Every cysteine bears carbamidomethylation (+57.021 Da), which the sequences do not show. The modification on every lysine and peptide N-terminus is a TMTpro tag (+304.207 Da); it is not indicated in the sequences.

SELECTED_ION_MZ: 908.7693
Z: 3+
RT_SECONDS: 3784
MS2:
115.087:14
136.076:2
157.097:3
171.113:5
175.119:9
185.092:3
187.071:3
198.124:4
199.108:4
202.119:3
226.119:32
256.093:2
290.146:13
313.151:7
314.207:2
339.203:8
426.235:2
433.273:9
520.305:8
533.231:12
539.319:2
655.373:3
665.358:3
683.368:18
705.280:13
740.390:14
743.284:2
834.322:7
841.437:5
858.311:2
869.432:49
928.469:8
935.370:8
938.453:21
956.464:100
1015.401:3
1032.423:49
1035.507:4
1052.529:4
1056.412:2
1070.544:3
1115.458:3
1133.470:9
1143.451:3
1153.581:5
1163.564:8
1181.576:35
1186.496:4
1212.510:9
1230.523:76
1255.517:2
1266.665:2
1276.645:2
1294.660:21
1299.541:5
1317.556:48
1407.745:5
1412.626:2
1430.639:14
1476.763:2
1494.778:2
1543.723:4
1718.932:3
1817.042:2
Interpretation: QSYGESPQLLSPTPTEGDQDDR
Conf.: secure, 99%
PTMs: only the fixed ones
Chemical formula: C108[13C]7H179N29[15N]2O45
Theoretical neutral mass: 2723.2847 Da
Precursor mass error: +0.5 ppm
Protein match: Actin binding LIM protein family, member 2 (Ablim2, A0ABK0LSX6)
Neutral mass: 2723.286 Da
Order not shown by the fragments: P7-Q8, G17-D18, Q19-D20
Fragment annotation:
  136.076 Imm-Y
  157.097 SP-CO internal
  171.113 PT-CO internal
  175.119 y1
  185.092 SP internal
  187.071 GE internal
  198.124 PQ-CO internal
  199.108 PT internal
  226.119 PQ internal
  290.146 y2
  313.151 SPQ internal
  314.207 LLS internal
  339.203 PQL internal
  426.235 SPQL internal
  433.273 b1
  520.305 b2
  533.231 y4
  539.319 PQLLS internal
  655.373 a3
  665.358 b3-H2O
  683.368 b3
  705.280 y6
  740.390 b4
  834.322 y7
  841.437 a5
  869.432 b5
  928.469 a6
  935.370 y8
  938.453 b6-H2O
  956.464 b6
  1015.401 y9-NH3
  1032.423 y9
  1035.507 b7-H2O
  1115.458 y10-H2O
  1133.470 y10
  1153.581 a8
  1163.564 b8-H2O
  1181.576 b8
  1212.510 y11-H2O
  1230.523 y11
  1266.665 a9
  1276.645 b9-H2O
  1294.660 b9
  1299.541 y12-H2O
  1317.556 y12
  1407.745 b10
  1412.626 y13-H2O
  1430.639 y13
  1476.763 b11-H2O
  1494.778 b11
  1543.723 y14

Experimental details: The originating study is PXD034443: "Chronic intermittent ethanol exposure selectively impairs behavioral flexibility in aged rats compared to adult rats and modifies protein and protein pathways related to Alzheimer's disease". Organism(s): Rattus norvegicus. The sample: material: hippocampus; time: young adult (8 weeks old at start); tmt mix: ethanol gavage and water gavage rats; fraction: 11. Cleaved with trypsin. Which instrument? Q Exactive HF.